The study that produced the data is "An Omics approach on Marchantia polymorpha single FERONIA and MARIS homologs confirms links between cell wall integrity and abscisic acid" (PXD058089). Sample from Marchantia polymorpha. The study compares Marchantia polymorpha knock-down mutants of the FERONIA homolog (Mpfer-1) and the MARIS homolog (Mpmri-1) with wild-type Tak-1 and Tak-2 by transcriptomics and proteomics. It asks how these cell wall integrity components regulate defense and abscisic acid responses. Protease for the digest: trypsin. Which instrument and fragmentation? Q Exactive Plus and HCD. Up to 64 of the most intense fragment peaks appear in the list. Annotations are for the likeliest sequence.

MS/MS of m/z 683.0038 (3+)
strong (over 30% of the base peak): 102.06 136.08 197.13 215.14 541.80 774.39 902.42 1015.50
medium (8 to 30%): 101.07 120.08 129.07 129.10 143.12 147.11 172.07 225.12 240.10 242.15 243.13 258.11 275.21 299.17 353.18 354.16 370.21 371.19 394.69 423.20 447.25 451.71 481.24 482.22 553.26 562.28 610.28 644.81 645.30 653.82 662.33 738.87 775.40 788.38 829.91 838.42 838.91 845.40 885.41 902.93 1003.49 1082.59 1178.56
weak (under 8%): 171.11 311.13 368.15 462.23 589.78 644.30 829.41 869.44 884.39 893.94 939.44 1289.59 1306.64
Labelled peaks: y1 +K at 147.11 | y2 +K at 275.21 | y4 +GD at 447.25 | y5 +D at 562.28 | y7 +PE at 788.38 | y7^2 at 394.69 | y8 +G at 845.40 | y8^2 at 423.20 | y9 +G at 902.42 | y9^2 at 451.71 | y10 +L at 1015.50 | y11 +Y at 1178.56 | y11^2 at 589.78 | y12^2 +Q at 653.82 | y14^2 +GI at 738.87 | y15^2 +A at 774.39 | y16^2 +Q at 838.42 | y17^2 +E at 902.93 | b2 +EL at 243.13 | b8 at 869.44 | y1-18 at 129.10 | y12-17 at 1289.59 | y12-18^2 at 644.81 | y12-17^2 at 645.30 | y16-18^2 at 829.41 | y16-17^2 at 829.91 | y17-18^2 at 893.94 | b2-18 at 225.12 | b3-18 at 354.16 | b4-18 at 482.22 | b5-18 at 553.26 | b6-18 at 610.28 | a1 at 102.06 | a2 at 215.14 | int AG at 129.07 | int GI-28 at 143.12 | int GI at 171.11 | int EQ-18 at 240.10 | int IQ at 242.15 | int EQ at 258.11 | int GIQ at 299.17 | int LEQ-18 at 353.18 | int QAGI at 370.21 | int LEQ at 371.19 | int GIQY at 462.23 | immonium Q at 101.07 | immonium Y at 136.08
Peptide call: ELEQAGIQYLGGPEDGDKK
Assignment confidence: 0.99
Modified residues: none
Calculated mass: 2045.9906 Da
Explained intensity: 78%
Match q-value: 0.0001
Protein: phosphoglycolate phosphatase (Mp_1g26280, A0AAF6AUG4)
Location: 192-210
Taxon: Marchantia polymorpha
Precursor neutral mass: 2045.990 Da
Order not fixed by the main ion series: E1-L2, G6-I7, P13-E14, G16-D17